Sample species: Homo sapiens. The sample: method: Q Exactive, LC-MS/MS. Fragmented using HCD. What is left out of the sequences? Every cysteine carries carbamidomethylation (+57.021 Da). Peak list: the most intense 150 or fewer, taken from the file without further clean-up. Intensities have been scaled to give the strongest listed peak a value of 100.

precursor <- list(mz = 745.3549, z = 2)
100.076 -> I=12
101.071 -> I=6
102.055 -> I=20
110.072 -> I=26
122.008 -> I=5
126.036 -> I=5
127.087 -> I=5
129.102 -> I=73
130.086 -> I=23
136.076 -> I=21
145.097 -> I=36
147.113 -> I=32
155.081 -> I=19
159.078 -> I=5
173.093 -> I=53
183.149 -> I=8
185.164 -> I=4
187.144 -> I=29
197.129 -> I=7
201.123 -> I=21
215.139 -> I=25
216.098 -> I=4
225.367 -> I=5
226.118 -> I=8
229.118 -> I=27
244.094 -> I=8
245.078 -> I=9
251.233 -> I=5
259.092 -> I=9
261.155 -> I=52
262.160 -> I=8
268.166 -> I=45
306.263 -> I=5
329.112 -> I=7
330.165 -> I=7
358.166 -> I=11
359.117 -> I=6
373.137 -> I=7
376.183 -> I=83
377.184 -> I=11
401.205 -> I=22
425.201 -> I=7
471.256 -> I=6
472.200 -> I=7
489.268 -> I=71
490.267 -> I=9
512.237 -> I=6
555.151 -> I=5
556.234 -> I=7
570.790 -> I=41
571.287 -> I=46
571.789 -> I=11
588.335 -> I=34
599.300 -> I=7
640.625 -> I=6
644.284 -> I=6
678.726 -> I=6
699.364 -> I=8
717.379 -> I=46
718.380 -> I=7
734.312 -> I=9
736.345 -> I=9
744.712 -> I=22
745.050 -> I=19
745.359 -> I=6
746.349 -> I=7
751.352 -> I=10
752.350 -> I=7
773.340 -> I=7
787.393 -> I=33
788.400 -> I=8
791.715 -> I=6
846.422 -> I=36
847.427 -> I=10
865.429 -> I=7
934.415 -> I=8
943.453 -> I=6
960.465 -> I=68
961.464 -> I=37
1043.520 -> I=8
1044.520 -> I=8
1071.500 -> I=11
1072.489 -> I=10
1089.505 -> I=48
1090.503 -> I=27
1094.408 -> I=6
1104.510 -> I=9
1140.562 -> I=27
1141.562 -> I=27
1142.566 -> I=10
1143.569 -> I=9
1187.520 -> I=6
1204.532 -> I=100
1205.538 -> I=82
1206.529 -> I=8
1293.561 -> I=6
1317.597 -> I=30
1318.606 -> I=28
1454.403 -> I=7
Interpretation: ATLDENEEVIDGGK
Assignment confidence: confident
Alternative assignments: n/a
Modifications: none | Chemical formula: C61H100N16O27 | Monoisotopic mass: 1488.6944 Da | Precursor mass error: +0.6 ppm | Backbone bonds with an ion: 11 of 13 | Source protein: CCAAT/enhancer-binding protein zeta (CEBPZ, Q03701) | Position in protein: 59-72 | Taxon: Homo sapiens | Neutral mass: 1488.695 Da | Residues the ladder does not order: A1-T2
Identified fragments:
  102.055 imm(E)
  129.102 y1-H2O
  130.086 y1-NH3
  145.097 a2
  147.113 y1
  155.081 b2-H2O
  173.093 b2
  187.144 internal TL-CO
  197.129 internal TL-H2O
  201.123 internal LD-CO
  215.139 internal TL
  216.098 internal EN-CO
  229.118 internal LD
  244.094 internal EN
  245.078 internal DE
  259.092 internal EE
  261.155 y3
  262.160 y3 13C
  268.166 b3-H2O
  330.165 internal TLD
  359.117 internal DEN
  373.137 internal ENE
  376.183 y4
  377.184 y4 13C
  401.205 b4
  471.256 y5-H2O
  489.268 y5
  490.267 y5 13C
  512.237 b5-H2O
  588.335 y6
  644.284 b6
  699.364 y7-H2O
  717.379 y7
  718.380 y7 13C
  736.345 p-H2O^2+
  745.359 p^2+
  773.340 b7
  846.422 y8
  847.427 y8 13C
  960.465 y9
  961.464 y9 13C
  1071.500 y10-H2O
  1072.489 y10-NH3
  1089.505 y10
  1090.503 y10 13C
  1187.520 y11-NH3
  1204.532 y11
  1205.538 y11 13C